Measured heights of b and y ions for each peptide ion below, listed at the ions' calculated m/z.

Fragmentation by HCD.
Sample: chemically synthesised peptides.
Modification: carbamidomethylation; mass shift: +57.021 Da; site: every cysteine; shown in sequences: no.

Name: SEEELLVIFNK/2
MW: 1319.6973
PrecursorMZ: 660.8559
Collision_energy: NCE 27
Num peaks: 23
147.113 91 y(1)
217.082 999 b(2)
261.156 333 y(2)
346.124 351 b(3)
367.234 12 y(6)²⁺
408.224 689 y(3)
423.776 12 y(7)²⁺
475.167 363 b(4)
488.297 4 y(8)²⁺
521.308 780 y(4)
552.819 18 y(9)²⁺
588.251 234 b(5)
617.340 5 y(10)²⁺
620.377 684 y(5)
701.335 162 b(6)
733.461 656 y(6)
800.404 112 b(7)
846.545 363 y(7)
913.488 23 b(8)
975.587 285 y(8)
1060.556 7 b(9)
1104.630 420 y(9)
1233.672 3 y(10)

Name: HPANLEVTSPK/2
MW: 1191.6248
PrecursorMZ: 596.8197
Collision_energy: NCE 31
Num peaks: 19
147.113 339 y(1)
235.119 866 b(2)
244.166 672 y(2)
306.156 43 b(3)
331.198 186 y(3)
420.199 26 b(4)
432.245 108 y(4)
528.290 999 y(10)²⁺
531.314 88 y(5)
533.283 31 b(5)
660.356 85 y(6)
662.326 74 b(6)
761.394 45 b(7)
773.440 62 y(7)
862.442 27 b(8)
887.483 265 y(8)
949.474 163 b(9)
958.520 458 y(9)
1055.573 468 y(10)

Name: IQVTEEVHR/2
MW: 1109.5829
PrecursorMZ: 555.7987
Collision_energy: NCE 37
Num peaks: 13
175.119 237 y(1)
242.150 607 b(2)
312.178 86 y(2)
335.169 9 y(5)²⁺
341.218 38 b(3)
385.693 42 y(6)²⁺
411.246 135 y(3)
435.227 9 y(7)²⁺
540.289 201 y(4)
669.331 192 y(5)
770.379 714 y(6)
869.448 999 y(7)
997.506 107 y(8)

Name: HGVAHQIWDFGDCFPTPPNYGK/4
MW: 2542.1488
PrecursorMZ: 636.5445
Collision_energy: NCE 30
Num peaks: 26
147.113 29 y(1)
204.134 17 y(2)
294.156 22 b(3)
315.659 191 b(6)²⁺
338.177 167 y(6)²⁺
372.201 101 b(7)²⁺
437.227 166 y(8)²⁺
465.241 62 b(8)²⁺
481.241 23 y(4)
502.252 97 b(5)
510.761 17 y(9)²⁺
522.754 528 b(9)²⁺
578.293 142 y(5)
596.288 185 b(10)²⁺
624.799 197 b(11)²⁺
630.311 112 b(6)
675.346 999 y(6)
682.313 506 b(12)²⁺
743.395 200 b(7)
762.328 175 b(13)²⁺
776.394 130 y(7)
873.446 542 y(8)
929.474 27 b(8)
1020.515 25 y(9)
1044.501 93 b(9)
1363.618 64 b(12)

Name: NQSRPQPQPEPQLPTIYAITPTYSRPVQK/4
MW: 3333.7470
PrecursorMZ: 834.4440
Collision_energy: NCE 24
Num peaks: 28
147.113 43 y(1)
243.109 74 b(2)
356.180 82 b(6)²⁺
404.707 96 b(7)²⁺
468.736 547 b(8)²⁺
486.242 169 b(4)
517.262 56 b(9)²⁺
538.298 41 y(9)²⁺
581.784 364 b(10)²⁺
583.295 87 b(5)
612.340 177 y(16)³⁺
694.339 210 b(12)²⁺
711.353 999 b(6)
725.072 756 y(19)³⁺
750.881 235 b(13)²⁺
762.414 71 y(13)²⁺
800.437 361 y(21)³⁺
875.474 229 y(23)³⁺
918.007 612 y(16)²⁺
936.465 641 b(8)
974.549 148 y(17)²⁺
1023.524 60 b(18)²⁺
1075.589 125 y(9)
1087.104 796 y(19)²⁺
1130.590 55 b(20)²⁺
1151.626 52 y(20)²⁺
1162.560 178 b(10)
1200.152 737 y(21)²⁺

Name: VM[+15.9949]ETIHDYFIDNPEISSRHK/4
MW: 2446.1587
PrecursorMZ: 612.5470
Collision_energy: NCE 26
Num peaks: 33
147.113 114 y(1)
247.111 189 b(2)
284.172 37 y(2)
307.672 25 y(5)²⁺
364.176 94 b(6)²⁺
364.214 56 y(6)²⁺
376.154 38 b(3)
421.689 199 b(7)²⁺
477.262 271 y(8)²⁺
503.221 84 b(8)²⁺
527.305 72 y(4)
534.283 196 y(9)²⁺
590.285 44 b(5)
591.797 162 y(10)²⁺
614.337 393 y(5)
619.967 111 y(15)³⁺
633.297 40 b(10)²⁺
648.339 212 y(11)²⁺
657.662 51 y(16)³⁺
690.811 194 b(11)²⁺
691.345 298 y(17)³⁺
721.873 256 y(12)²⁺
727.421 285 y(6)
734.359 999 y(18)³⁺
747.832 219 b(12)²⁺
783.371 884 y(19)³⁺
803.405 187 y(13)²⁺
856.464 58 y(7)
860.918 202 y(14)²⁺
929.448 75 y(15)²⁺
953.516 71 y(8)
1005.435 51 b(8)
1152.503 71 b(9)

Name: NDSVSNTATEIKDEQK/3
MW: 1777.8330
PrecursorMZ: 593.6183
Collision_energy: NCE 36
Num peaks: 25
147.113 315 y(1)
230.077 999 b(2)
275.171 246 y(2)
317.109 254 b(3)
380.714 22 y(6)²⁺
404.214 133 y(3)
495.759 140 y(8)²⁺
503.210 19 b(5)
519.241 493 y(4)
531.277 141 y(9)²⁺
581.801 301 y(10)²⁺
630.807 58 b(12)²⁺
638.823 128 y(11)²⁺
647.336 703 y(5)
682.339 419 y(12)²⁺
688.320 22 b(13)²⁺
731.873 83 y(13)²⁺
760.420 532 y(6)
775.389 32 y(14)²⁺
889.463 395 y(7)
990.510 877 y(8)
1061.547 568 y(9)
1162.595 228 y(10)
1276.638 78 y(11)
1363.670 98 y(12)

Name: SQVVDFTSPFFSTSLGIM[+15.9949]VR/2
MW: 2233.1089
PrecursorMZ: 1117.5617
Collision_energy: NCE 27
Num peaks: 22
175.119 30 y(1)
216.098 348 b(2)
315.166 399 b(3)
414.235 129 b(4)
421.223 75 y(3)
529.262 110 b(5)
591.328 135 y(5)
676.330 114 b(6)
704.412 43 y(6)
777.378 75 b(7)
791.444 102 y(7)
864.410 77 b(8)
892.492 91 y(8)
979.524 168 y(9)
1108.531 130 b(10)
1126.593 106 y(10)
1273.661 38 y(11)
1370.714 999 y(12)
1457.746 425 y(13)
1558.793 318 y(14)
1705.862 87 y(15)
1820.889 195 y(16)

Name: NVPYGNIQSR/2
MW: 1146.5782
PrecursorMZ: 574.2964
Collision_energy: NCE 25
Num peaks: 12
175.119 2 y(1)
214.119 101 b(2)
262.151 6 y(2)
311.171 7 b(3)
390.210 10 y(3)
467.741 999 y(8)²⁺
503.294 6 y(4)
517.275 11 y(9)²⁺
617.337 8 y(5)
674.358 70 y(6)
837.421 50 y(7)
934.474 445 y(8)

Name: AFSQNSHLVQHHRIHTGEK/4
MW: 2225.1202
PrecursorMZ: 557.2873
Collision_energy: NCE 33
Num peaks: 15
147.113 242 y(1)
219.113 128 b(2)
434.225 141 y(4)
556.778 472 b(10)²⁺
598.308 100 b(15)³⁺
598.315 100 y(15)³⁺
670.012 999 y(17)³⁺
671.360 134 y(11)²⁺
719.035 145 y(18)³⁺
727.902 191 y(12)²⁺
796.432 158 y(13)²⁺
839.948 180 y(14)²⁺
896.959 287 b(15)²⁺
896.969 287 y(15)²⁺
960.999 66 y(16)²⁺